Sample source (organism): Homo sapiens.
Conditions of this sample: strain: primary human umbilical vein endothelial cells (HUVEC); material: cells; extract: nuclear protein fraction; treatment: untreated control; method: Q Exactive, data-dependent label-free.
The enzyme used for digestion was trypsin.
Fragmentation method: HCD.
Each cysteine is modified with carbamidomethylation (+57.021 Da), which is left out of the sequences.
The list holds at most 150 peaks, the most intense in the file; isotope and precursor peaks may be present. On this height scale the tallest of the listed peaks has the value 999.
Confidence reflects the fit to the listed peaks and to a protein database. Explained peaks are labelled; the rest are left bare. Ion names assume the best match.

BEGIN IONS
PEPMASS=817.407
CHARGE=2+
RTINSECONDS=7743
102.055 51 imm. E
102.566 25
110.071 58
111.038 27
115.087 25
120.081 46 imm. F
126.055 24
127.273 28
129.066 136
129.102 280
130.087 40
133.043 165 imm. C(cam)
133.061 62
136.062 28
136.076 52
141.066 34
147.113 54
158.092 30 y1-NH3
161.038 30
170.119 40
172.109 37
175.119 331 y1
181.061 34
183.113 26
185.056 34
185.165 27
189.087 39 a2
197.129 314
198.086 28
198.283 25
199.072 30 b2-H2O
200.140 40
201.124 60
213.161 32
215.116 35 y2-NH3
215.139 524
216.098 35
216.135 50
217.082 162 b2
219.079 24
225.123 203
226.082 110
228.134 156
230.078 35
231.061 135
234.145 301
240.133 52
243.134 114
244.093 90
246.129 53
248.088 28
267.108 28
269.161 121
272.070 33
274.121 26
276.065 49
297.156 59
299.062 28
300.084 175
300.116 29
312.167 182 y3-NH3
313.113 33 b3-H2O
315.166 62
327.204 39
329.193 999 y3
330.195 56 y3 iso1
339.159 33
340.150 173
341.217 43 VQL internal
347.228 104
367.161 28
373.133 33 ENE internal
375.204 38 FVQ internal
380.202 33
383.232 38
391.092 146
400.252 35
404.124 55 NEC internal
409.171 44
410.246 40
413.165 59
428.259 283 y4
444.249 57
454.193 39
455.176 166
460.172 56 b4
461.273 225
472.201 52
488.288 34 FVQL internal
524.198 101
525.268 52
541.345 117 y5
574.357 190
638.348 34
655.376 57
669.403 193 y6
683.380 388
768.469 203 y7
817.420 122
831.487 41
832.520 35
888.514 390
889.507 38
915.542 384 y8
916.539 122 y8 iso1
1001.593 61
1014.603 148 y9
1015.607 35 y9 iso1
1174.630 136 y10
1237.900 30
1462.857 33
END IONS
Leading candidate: SENECVFVQLVPGR
Match probability: 99%
Modifications: only the fixed ones; Elemental formula: C70H112N20O23S; Cleavages seen: 10 of 13; Residues the ladder does not order: S1-E2, N3-E4, P12-G13